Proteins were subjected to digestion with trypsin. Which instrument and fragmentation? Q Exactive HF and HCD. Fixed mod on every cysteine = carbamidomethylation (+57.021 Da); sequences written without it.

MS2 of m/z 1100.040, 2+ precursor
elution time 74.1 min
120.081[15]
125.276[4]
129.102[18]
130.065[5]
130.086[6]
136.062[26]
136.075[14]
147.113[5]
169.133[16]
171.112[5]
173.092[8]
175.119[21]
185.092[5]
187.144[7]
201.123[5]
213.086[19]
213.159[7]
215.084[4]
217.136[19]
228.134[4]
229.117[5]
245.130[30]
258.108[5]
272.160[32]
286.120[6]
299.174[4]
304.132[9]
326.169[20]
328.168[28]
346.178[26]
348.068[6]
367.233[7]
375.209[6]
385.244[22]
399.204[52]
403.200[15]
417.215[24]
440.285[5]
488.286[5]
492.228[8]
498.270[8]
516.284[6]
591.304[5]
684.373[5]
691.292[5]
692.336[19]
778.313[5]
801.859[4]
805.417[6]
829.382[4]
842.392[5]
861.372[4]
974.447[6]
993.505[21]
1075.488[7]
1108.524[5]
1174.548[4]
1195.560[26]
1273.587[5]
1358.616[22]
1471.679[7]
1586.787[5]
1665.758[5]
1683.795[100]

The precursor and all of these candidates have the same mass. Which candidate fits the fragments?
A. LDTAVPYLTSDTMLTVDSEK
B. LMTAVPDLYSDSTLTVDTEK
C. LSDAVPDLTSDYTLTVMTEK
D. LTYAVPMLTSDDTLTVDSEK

Answer: B
Matched b and y ions by option: 2 for A, 15 for B, 2 for C and 1 for D.

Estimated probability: 0.99
Matched peaks: 129.102 [y1-H2O], 130.086 [y1-NH3], 136.075 [immonium Y], 147.113 [y1], 171.112 [internal AV], 173.092 [internal TA], 185.092 [internal PD-CO], 201.123 [internal TV], 213.086 [internal PD], 217.136 [a2], 229.117 [internal DL], 245.130 [b2], 272.160 [internal TAV], 286.120 [internal MTA-H2O], 304.132 [internal MTA], 326.169 [internal PDL], 328.168 [b3-H2O], 346.178 [b3], 399.204 [b4-H2O], 403.200 [internal MTAV], 417.215 [b4], 488.286 [a5], 492.228 [y4], 498.270 [b5-H2O], 516.284 [b5], 591.304 [y5], 691.292 [internal PDLYSD], 692.336 [y6], 805.417 [y7], 842.392 [y15++], 993.505 [y9], 1108.524 [y10], 1195.560 [y11], 1358.616 [y12], 1471.679 [y13], 1665.758 [y15-H2O], 1683.795 [y15]